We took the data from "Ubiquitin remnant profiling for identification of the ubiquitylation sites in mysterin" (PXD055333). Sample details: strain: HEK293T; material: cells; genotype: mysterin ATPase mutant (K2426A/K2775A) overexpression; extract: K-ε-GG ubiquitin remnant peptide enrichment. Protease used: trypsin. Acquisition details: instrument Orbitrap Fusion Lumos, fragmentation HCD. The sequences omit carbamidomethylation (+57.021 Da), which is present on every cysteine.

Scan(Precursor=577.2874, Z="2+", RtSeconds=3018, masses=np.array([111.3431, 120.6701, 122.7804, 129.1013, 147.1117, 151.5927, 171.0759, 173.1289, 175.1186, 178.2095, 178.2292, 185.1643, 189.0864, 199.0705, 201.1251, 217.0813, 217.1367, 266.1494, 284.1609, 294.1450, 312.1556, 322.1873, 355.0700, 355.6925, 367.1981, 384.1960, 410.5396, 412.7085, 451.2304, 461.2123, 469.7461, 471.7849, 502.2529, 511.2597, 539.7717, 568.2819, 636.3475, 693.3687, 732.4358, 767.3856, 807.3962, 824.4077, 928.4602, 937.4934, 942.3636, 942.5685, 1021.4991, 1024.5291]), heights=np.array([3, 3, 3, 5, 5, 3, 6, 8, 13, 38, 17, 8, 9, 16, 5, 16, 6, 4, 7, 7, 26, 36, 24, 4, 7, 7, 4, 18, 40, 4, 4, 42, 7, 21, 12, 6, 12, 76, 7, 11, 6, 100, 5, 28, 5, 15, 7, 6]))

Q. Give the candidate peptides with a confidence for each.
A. ESIMK[GG]EFR
Estimated probability: 99%

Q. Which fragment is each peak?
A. {"173.13": "int SI-CO", "175.12": "y1", "189.09": "a2", "199.07": "b2-H2O", "201.13": "int SI", "217.08": "b2", "312.16": "b3-H2O", "322.19": "y2", "412.71": "y5++", "451.23": "y3", "461.21": "b4", "568.28": "precursor-H2O++", "693.37": "y4", "824.41": "y5", "937.49": "y6", "1024.53": "y7"}

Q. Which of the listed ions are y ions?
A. y1, y2, y3, y4, y5, y6 and y7.

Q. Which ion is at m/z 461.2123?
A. For m/z 461.2123, the assignment is b4: the first 4 residues (ESIM), charge 1+.

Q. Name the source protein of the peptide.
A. Eukaryotic initiation factor 4A-III (EIF4A3, P38919), residues 317 to 324.